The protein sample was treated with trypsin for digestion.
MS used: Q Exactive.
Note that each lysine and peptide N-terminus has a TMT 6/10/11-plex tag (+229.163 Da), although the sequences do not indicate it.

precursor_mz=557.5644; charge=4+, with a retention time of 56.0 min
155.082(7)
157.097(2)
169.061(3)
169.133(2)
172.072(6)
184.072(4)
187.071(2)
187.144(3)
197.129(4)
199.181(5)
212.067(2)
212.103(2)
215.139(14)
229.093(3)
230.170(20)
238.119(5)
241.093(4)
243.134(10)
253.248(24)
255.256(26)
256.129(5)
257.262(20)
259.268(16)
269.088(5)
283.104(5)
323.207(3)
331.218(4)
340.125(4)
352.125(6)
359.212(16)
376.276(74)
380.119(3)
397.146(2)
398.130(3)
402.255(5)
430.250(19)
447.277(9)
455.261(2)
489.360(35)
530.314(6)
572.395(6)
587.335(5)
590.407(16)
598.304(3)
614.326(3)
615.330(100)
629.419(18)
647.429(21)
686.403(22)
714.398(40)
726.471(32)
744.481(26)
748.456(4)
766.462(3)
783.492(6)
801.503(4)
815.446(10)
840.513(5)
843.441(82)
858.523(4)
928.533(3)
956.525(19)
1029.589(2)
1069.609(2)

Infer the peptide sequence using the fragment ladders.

The precursor has m/z 557.5644 and charge 4+, which gives a neutral mass of 2226.228 Da.

y series (read from the C-terminus; start 19.018, water plus a proton):
y1 376.276: +357.258 = K(+229.16)
y2 489.360: +113.084 = L/I
y3 590.407: +101.047 = T
y4 647.429: +57.022 = G
y5 744.481: +97.052 = P
y6 801.503: +57.022 = G
y7 858.523: +57.020 = G
y9 1029.589: +171.066 = a gap that may be G + N (this step gives no order)
Interval from the last y ion to the full peptide (MH+): 1197.65 = a gap that this step does not resolve

b series, N-terminal end first, starting from the mass of a proton (1.007):
b1 359.212: +358.205 = E with the terminal +229.16
b2 430.250: +71.038 = A
b4 615.330: +185.080 = a gap that may be A + N, or G + Q (this step gives no order)
b5 714.398: +99.068 = V
b6 843.441: +129.043 = E
b7 956.525: +113.084 = L/I
b8 1069.609: +113.084 = L/I

Joining the ladders at b 1069.609 and y 1029.589: 129.05 = E

Result: EA[gap 185.080]VELLE[gap 171.066]GGPGTLK, incomplete where a mass is shown. L = Leu or Ile.

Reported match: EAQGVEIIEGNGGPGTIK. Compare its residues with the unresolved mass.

The gap of 185.080 is QG, calculated 185.080.
The gap of 171.066 is GN, calculated 171.064.
The whole peptide comes to 2226.226 Da, against 2226.228 measured.

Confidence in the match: 99%
Peaks accounted for: 615.330 (b4), 843.441 (b6), 376.276 (y1), 714.398 (b5), 489.360 (y2), 726.471 (y5-H2O), 744.481 (y5), 686.403 (a5), 647.429 (y4), 230.170 (whole tag), 430.250 (b2), 956.525 (b7), 629.419 (y4-H2O), 359.212 (b1), 590.407 (y3), 215.139 (int. TI), 243.134 (int. EI), 815.446 (a6), 155.082 (int. GP), 572.395 (y3-H2O), 530.314 (a3), 783.492 (y6-H2O), 172.072 (int. GN), 238.119 (int. PGT-H2O), 256.129 (int. PGT), 840.513 (y7-H2O), 402.255 (a2), 587.335 (a4), 331.218 (a1), 801.503 (y6), 197.129 (int. TI-H2O), 858.523 (y7), 229.093 (int. GNG), 598.304 (b4-NH3), 169.061 (int. EG-H2O), 187.144 (int. TI-CO), 928.533 (a7), 212.103 (int. GGP), 1069.609 (b8), 157.097 (int. GV), 1029.589 (y9), 187.071 (int. EG)